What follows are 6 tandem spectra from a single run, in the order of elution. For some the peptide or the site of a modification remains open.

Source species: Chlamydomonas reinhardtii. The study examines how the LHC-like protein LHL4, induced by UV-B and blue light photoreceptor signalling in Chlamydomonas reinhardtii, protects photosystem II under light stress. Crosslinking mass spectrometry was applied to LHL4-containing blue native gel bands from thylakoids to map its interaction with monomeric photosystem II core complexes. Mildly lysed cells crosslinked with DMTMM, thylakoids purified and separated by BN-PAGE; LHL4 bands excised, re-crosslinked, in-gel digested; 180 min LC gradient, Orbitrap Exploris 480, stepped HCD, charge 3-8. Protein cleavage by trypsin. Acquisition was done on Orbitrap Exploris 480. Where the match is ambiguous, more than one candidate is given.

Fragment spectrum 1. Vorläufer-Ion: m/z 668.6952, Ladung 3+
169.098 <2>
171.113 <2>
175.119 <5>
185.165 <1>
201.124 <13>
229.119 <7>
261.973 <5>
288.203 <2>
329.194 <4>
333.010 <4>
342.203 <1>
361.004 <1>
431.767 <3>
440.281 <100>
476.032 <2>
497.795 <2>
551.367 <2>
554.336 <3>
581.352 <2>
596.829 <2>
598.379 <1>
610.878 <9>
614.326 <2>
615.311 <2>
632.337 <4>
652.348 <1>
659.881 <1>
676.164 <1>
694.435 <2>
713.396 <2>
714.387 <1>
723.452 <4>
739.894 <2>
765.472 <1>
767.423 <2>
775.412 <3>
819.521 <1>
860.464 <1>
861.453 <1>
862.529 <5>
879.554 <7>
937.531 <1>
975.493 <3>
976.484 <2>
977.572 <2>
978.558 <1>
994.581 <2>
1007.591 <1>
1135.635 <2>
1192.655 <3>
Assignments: {"b2": 171.11, "y1": 175.12, "y11^2+": 596.83, "y12-NH3^2+": 652.35, "y14^2+": 739.89, "y6": 767.42, "y15^2+": 775.41, "y8": 937.53, "y10": 1135.64, "y11": 1192.66}
Top candidate: LGANVASAQGPTGLGKYLMR (90%)

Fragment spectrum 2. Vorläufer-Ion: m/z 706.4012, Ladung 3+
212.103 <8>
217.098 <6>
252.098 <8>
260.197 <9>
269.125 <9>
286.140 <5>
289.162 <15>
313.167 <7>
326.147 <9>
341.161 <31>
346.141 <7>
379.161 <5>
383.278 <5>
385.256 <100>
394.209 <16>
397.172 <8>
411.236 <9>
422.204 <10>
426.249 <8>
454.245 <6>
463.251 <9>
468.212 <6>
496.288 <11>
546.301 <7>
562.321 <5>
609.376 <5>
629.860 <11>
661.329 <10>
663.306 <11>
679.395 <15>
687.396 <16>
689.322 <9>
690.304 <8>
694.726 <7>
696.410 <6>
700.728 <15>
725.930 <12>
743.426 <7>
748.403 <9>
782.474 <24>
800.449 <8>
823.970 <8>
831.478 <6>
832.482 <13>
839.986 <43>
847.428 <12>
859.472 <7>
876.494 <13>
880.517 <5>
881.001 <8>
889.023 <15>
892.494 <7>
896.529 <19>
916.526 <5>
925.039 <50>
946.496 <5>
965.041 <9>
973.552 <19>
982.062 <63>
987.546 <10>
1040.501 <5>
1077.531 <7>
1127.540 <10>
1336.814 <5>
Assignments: {"y2": 260.20, "internal GPN": 269.13, "internal GLD": 286.14, "a3": 313.17, "internal GPNG": 326.15, "b3": 341.16, "a4": 426.25, "b4": 454.25, "internal EPLR": 496.29, "y18^3+": 687.40, "parent-NH3^3+": 700.73, "y15-NH3^2+": 823.97, "y15^2+": 832.48, "y16^2+": 889.02, "y17-NH3^2+": 973.55, "y17^2+": 982.06}
Top candidate: GPWLEPLRGPNGLDLNKLK (60%)
Probable second peptide in the scan: VLKPGSYFVSYEWVSTQK (3+, m/z 706.70): y4 463.25, y5 562.32, y6 748.40, b8 892.49, y8 1040.50, y9 1127.54

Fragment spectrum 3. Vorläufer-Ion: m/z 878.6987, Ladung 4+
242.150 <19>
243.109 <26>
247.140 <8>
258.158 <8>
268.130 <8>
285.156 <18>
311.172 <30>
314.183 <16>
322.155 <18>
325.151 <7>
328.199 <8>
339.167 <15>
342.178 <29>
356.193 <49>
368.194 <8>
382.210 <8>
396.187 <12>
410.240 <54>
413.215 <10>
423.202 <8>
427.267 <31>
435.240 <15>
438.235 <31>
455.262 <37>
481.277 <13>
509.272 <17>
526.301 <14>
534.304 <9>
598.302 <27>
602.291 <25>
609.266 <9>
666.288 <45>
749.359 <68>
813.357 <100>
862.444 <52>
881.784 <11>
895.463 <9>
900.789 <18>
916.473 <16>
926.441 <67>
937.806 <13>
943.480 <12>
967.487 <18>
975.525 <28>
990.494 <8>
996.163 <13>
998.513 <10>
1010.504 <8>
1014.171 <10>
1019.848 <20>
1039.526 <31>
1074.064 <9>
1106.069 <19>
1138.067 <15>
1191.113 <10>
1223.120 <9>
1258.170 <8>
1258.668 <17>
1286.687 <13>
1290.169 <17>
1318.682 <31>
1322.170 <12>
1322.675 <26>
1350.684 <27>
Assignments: {"b3": 242.15, "internal GAN": 243.11, "y2-CH4SO": 258.16, "internal ANV": 285.16, "y2": 322.16, "a4": 328.20, "b4-NH3": 339.17, "internal GANV": 342.18, "b4": 356.19, "y3": 423.20, "a5": 427.27, "b5-NH3": 438.24, "b5": 455.26, "b6-NH3": 509.27, "b6": 526.30, "y6-CH4SO": 602.29, "y5": 609.27, "y6": 666.29, "y7-CH4SO": 749.36, "y7": 813.36, "y8-CH4SO": 862.44, "y24^3+": 881.78, "y25^3+": 900.79, "y8": 926.44, "y26^3+": 943.48, "y9-CH4SO": 975.53, "y28^3+": 996.16, "y29^3+": 1019.85, "y9": 1039.53, "y20-CH4SO^2+": 1106.07, "y20^2+": 1138.07, "y22-CH4SO^2+": 1191.11, "y22^2+": 1223.12, "y24-CH4SO^2+": 1290.17, "y25-CH4SO^2+": 1318.68, "y24^2+": 1322.17, "y24^2+ M+1": 1322.68, "y25^2+": 1350.68}
Top candidate: LGANVASAQGPTGLGKYLM(+15.99)RSPTGEIIFGGETM(+15.99)R (90%)

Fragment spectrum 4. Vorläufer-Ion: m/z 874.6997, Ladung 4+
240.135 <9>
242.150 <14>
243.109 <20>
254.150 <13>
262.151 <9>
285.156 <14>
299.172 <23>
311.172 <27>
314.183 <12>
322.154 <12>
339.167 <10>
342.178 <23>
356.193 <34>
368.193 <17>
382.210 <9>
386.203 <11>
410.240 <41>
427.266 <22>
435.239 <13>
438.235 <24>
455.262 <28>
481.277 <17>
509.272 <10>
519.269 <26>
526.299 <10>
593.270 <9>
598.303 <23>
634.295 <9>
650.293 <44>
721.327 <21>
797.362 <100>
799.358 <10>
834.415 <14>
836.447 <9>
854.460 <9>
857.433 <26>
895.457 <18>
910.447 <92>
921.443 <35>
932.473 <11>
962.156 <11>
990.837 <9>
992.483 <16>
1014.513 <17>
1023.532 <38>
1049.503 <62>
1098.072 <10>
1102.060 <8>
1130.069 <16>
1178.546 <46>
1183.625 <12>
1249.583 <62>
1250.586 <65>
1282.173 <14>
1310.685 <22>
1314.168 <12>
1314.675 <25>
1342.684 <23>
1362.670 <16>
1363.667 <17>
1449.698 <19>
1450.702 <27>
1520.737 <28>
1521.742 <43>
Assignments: {"b3": 242.15, "internal GAN": 243.11, "internal ANV": 285.16, "b4-NH3": 339.17, "internal GANV": 342.18, "b4": 356.19, "a5": 427.27, "b5-NH3": 438.24, "b5": 455.26, "b6-NH3": 509.27, "b6": 526.30, "y5": 593.27, "y6": 650.29, "y7": 797.36, "y25^3+": 895.46, "y8": 910.45, "y28^3+": 990.84, "y29^3+": 1014.51, "y9": 1023.53, "y20-CH4SO^2+": 1098.07, "y20^2+": 1130.07, "y24-CH4SO^2+": 1282.17, "y25-CH4SO^2+": 1310.69, "y24^2+": 1314.17, "y24^2+ M+1": 1314.68, "y25^2+": 1342.68}
Top candidate: LGANVASAQGPTGLGKYLM(+15.99)RSPTGEIIFGGETMR (90%)
Probable second peptide in the scan: VQASLAEGASLSDAWSR (2+, m/z 874.43): y2 262.15, b3 299.17, b4 386.20, y4 519.27, y5 634.30, y6 721.33, y7 834.42, y8 921.44, y9 992.48, y10 1049.50, y11 1178.55, y12 1249.58, y13 1362.67, y14 1449.70, y15 1520.74

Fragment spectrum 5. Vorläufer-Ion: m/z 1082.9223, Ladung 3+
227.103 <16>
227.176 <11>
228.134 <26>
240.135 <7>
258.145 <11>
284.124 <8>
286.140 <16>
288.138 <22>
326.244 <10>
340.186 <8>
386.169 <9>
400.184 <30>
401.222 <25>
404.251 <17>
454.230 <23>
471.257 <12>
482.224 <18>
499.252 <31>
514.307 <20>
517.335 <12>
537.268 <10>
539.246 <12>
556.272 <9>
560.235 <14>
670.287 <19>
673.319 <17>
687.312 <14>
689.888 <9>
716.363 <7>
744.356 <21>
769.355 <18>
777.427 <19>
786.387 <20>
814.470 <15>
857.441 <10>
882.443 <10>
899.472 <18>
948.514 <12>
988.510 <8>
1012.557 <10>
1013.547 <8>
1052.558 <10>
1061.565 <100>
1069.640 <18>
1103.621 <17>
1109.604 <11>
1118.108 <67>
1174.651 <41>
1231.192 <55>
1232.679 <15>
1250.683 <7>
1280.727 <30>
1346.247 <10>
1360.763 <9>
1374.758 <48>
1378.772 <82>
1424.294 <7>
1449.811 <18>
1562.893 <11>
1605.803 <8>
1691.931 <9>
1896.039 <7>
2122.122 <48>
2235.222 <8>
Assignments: {"internal PE": 227.10, "internal LI": 227.18, "internal LN": 228.13, "a3": 258.15, "internal PEG": 284.12, "b3": 286.14, "internal VGM": 288.14, "internal VLI": 326.24, "internal LPE": 340.19, "b4": 400.18, "internal GMVL": 401.22, "y3": 404.25, "a5": 471.26, "b5-NH3": 482.22, "b5": 499.25, "y4": 517.34, "b6-NH3": 539.25, "b6": 556.27, "internal PEGFE": 560.24, "b7-NH3": 670.29, "internal PEGFEL": 673.32, "b7": 687.31, "y12^2+": 689.89, "b8-NH3": 769.36, "b8": 786.39, "y7": 814.47, "b9-NH3": 882.44, "b9": 899.47, "y17^2+": 948.51, "b10": 1012.56, "y19-H2O^2+": 1052.56, "y19^2+": 1061.57, "y9": 1069.64, "y20-NH3^2+": 1109.60, "y20^2+": 1118.11, "y21^2+": 1174.65, "y22^2+": 1231.19, "y23^2+": 1280.73, "y24^2+": 1346.25, "y12-H2O": 1360.76, "y25^2+": 1374.76, "y12": 1378.77, "y26^2+": 1424.29, "y13": 1449.81, "y14": 1562.89, "y15": 1691.93, "y17": 1896.04, "y19": 2122.12, "y20": 2235.22}
Top candidate: GDLNVGMVLILPEGFELAPPDRVPAEIKEK (99%)

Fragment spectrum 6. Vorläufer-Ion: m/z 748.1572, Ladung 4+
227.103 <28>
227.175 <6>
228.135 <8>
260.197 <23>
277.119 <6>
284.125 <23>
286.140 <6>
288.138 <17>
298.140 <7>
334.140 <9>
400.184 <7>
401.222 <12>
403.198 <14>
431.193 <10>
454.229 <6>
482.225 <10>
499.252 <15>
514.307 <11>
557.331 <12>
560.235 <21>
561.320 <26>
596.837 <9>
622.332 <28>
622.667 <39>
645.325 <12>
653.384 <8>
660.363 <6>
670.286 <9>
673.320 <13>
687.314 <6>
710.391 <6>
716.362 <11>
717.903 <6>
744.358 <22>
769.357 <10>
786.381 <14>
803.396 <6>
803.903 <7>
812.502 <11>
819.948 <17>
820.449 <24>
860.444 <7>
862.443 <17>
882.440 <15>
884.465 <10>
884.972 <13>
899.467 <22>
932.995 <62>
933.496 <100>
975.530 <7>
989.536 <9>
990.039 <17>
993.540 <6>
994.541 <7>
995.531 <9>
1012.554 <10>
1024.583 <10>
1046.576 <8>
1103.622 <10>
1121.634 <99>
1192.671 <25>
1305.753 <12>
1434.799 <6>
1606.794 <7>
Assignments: {"internal PE": 227.10, "internal LI": 227.18, "internal LN": 228.14, "y2": 260.20, "internal FE": 277.12, "internal PEG": 284.13, "b3": 286.14, "internal VGM": 288.14, "internal PAE": 298.14, "internal EGF": 334.14, "b4": 400.18, "internal GMVL": 401.22, "internal PEGF": 431.19, "b5-NH3": 482.23, "b5": 499.25, "y5": 557.33, "internal PEGFE": 560.24, "y10^2+": 561.32, "y11^2+": 596.84, "y17^3+": 622.33, "y17^3+ M+1": 622.67, "y12^2+": 653.38, "b7-NH3": 670.29, "internal PEGFEL": 673.32, "b7": 687.31, "y13^2+": 717.90, "b8-NH3": 769.36, "b8": 786.38, "y7": 812.50, "y15^2+": 819.95, "y15^2+ M+1": 820.45, "b9-NH3": 882.44, "y16^2+": 884.47, "y16^2+ M+1": 884.97, "b9": 899.47, "y17^2+": 933.00, "y17^2+ M+1": 933.50, "y18^2+": 989.54, "y18^2+ M+1": 990.04, "b10-H2O": 994.54, "b10-NH3": 995.53, "b10": 1012.55, "y9": 1024.58, "y10-H2O": 1103.62, "y10": 1121.63, "y11": 1192.67, "y12": 1305.75, "y13": 1434.80}
Top candidate: GDLNVGMVLILPEGFELAPPDRVPAEIK (99%)